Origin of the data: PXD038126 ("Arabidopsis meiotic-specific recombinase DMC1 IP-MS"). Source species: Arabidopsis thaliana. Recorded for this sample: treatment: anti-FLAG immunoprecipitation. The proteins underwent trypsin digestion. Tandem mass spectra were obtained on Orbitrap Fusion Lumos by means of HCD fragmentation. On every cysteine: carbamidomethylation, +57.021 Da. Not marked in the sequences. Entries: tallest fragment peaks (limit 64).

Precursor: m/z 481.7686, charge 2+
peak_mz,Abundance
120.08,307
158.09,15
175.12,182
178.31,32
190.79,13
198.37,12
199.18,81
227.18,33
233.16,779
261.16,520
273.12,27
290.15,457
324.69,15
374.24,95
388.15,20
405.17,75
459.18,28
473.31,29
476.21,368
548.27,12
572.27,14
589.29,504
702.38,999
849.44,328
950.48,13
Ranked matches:
1. IFLIADDR 99%
Monoisotopic mass: 961.5233 Da; Precursor mass error: -0.7 ppm; Intensity explained: 97%; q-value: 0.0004
Marked peaks:
F immonium 120.08
y1-NH3 158.09
y1 175.12
internal LI-CO 199.18
internal LI 227.18
a2 233.16
b2 261.16
y2-NH3 273.12
y2 290.15
b3 374.24
y3-NH3 388.15
y3 405.17
y4-NH3 459.18
y4 476.21
y5-NH3 572.27
y5 589.29
y6 702.38
y7 849.44